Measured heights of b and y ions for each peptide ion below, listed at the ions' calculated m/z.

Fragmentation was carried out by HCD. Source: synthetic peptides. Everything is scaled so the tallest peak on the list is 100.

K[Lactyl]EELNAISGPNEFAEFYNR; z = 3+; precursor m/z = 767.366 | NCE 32
175.119 50 y1
289.162 13 y2
300.150 21 y4²⁺
330.166 44 b2
343.671 5 b5²⁺
364.672 4 y5²⁺
379.190 14 b6²⁺
452.225 34 y3
459.209 41 b3
479.248 10 b8²⁺
507.759 1 b9²⁺
538.246 9 y8²⁺
572.293 6 b4
595.267 4 y9²⁺
599.294 43 y4
643.794 13 y10²⁺
672.304 4 y11²⁺
677.828 6 b12²⁺
686.336 23 b5
715.820 2 y12²⁺
728.336 65 y5
757.373 46 b6
799.373 100 y6
851.402 1 b15²⁺
864.902 4 y15²⁺
870.457 5 b7
921.444 5 y16²⁺
946.442 41 y7
1014.510 2 b9
1075.484 18 y8
1189.527 13 y9
1286.580 2 y10
1343.601 10 y11
1354.649 4 b12
1430.634 29 y12
1701.797 1 b15

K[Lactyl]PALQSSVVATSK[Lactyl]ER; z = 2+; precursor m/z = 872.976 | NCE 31
175.119 45 y1
298.176 27 b2
304.162 5 y2
369.213 100 b3
482.297 37 b4
504.278 7 y3
568.301 2 y10²⁺
591.310 12 y4
610.356 31 b5
688.873 2 y12²⁺
692.357 23 y5
697.388 4 b6
721.398 1 b13²⁺
724.391 1 y13²⁺
763.394 39 y6
772.918 31 y14²⁺
784.420 3 b7
862.463 37 y7
883.488 6 b8
961.531 15 y8
982.557 3 b9
1048.563 30 y9
1053.594 2 b10
1135.595 70 y10
1241.674 1 b12
1263.654 52 y11
1376.738 27 y12
1447.775 22 y13
1544.828 12 y14

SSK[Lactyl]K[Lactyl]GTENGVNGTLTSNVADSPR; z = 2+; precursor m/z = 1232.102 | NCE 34
175.119 9 y1
272.172 33 y2
359.204 100 y3
375.187 20 b3
474.231 22 y4
545.268 47 y5
575.304 12 b4
644.336 17 y6
758.379 15 y7
845.411 38 y8
946.459 52 y9
1059.543 25 y10
1217.612 49 y12
1331.655 48 y13
1487.745 19 y15
1601.788 20 y16
1888.900 17 y19

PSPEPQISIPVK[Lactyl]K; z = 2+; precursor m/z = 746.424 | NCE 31
147.113 39 y1
185.092 41 b2
282.145 3 b3
347.229 26 y2
411.187 39 b4
446.297 8 y3
508.240 3 b5
541.334 98 y9²⁺
543.350 100 y4
636.299 10 b6
654.382 17 y11²⁺
656.434 14 y5
673.372 1 b12²⁺
697.898 13 y12²⁺
743.466 37 y6
749.383 12 b7
836.415 5 b8
856.550 20 y7
949.499 5 b9
984.609 1 y8
1046.552 2 b10
1081.662 69 y9
1145.620 5 b11
1210.704 1 y10
1307.757 12 y11
1394.789 2 y12

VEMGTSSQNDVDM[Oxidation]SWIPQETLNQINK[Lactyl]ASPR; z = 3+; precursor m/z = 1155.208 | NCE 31
175.119 15 y1
229.118 6 b2
272.172 45 y2
359.204 59 y3
360.159 6 b3
417.180 2 b4
429.246 3 y7²⁺
430.241 17 y4
518.228 3 b5
630.357 6 y5
657.362 4 y11²⁺
744.400 23 y6
785.913 3 y13²⁺
820.351 4 b8
834.439 100 y14²⁺
857.484 13 y7
890.981 13 y15²⁺
934.393 3 b9
1027.537 4 y17²⁺
1049.420 8 b10
1099.585 19 y9
1148.489 13 b11
1212.670 15 y10
1263.516 1 b12
1265.616 1 y21²⁺
1313.717 15 y11
1410.551 2 b13
1442.760 6 y12
1497.583 1 b14
1570.818 3 y13
1667.871 38 y14
1796.747 5 b16

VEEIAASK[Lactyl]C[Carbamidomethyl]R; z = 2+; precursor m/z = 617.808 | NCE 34
175.119 69 y1
229.118 100 b2
358.161 62 b3
450.737 33 b8²⁺
900.467 21 b8

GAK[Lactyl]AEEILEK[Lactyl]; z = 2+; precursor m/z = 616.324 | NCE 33
129.066 13 b2
329.182 73 b3
348.177 32 y2
400.219 7 b4
461.261 29 y3
552.295 13 y8²⁺
574.345 12 y4
658.304 3 b6
703.387 13 y5
771.388 4 b7
832.430 50 y6
903.467 100 y7
1103.583 14 y8